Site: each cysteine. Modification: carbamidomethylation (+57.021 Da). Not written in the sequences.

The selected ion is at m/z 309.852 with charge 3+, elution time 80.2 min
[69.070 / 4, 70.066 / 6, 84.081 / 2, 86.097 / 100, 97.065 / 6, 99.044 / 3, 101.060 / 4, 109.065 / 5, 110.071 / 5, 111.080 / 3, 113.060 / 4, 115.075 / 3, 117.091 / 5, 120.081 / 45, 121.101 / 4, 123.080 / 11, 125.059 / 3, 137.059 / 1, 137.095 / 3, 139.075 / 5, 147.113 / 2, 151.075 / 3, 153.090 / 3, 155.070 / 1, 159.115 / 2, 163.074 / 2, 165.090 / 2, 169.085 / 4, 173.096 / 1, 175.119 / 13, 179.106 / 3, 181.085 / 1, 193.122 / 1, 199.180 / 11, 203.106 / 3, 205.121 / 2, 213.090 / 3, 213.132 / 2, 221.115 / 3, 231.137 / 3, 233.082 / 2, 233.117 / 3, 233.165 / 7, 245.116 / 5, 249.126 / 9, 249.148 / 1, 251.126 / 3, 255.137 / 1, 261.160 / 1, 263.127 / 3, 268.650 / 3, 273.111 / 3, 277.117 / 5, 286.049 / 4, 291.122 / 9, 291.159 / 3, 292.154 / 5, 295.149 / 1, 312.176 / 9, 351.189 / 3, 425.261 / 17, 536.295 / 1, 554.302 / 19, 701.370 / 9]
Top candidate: LIFEIHR
Certainty: 98%
Next best: none found
Theoretical neutral mass: 926.5338 Da; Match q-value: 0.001; Protein match: Putative pre-mRNA-splicing factor ATP-dependent RNA helicase DHX32 (Dhx32, Q8BZS9); Position in protein: 262-268; Taxon: Mus musculus
Ion assignments: L/I immonium = 86.097, H immonium = 110.071, F immonium = 120.081, y1 = 175.119, a2 = 199.180, y3++ = 213.132, internal-IF-CO = 233.165, internal-IF = 261.160, y4-H2O++ = 268.650, internal-FE = 277.117, y2-NH3 = 295.149, y2 = 312.176, y5++ = 351.189, y3 = 425.261, y4-H2O = 536.295, y4 = 554.302, y5 = 701.370

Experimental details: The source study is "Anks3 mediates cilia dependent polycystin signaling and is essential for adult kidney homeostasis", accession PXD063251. The sample derives from Mus musculus. Proteins were subjected to digestion with trypsin. MS used: Q Exactive Plus.